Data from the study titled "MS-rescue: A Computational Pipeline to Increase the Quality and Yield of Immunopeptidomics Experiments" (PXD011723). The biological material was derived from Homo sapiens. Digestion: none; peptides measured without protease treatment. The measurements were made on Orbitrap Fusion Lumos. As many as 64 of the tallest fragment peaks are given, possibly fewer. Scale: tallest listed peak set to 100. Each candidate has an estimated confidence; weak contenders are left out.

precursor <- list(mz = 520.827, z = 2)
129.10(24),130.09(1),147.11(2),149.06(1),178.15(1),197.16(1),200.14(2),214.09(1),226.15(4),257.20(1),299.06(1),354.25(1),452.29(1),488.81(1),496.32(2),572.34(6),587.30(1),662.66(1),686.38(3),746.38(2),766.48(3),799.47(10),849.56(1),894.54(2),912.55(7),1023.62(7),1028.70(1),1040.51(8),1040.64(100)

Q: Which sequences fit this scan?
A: KLLNPSLQK
Conf.: 99%

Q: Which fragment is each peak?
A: 147.11 -> y1 +K, 572.34 -> y5, 686.38 -> y6 +N, 799.47 -> y7 +L, 912.55 -> y8 +L, 766.48 -> b7, 894.54 -> b8 +Q, 129.10 -> y1-H2O, 130.09 -> y1-NH3, 452.29 -> b4-NH3, 226.15 -> b4-H2O 2+

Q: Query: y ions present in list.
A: y1, y5, y6, y7 and y8.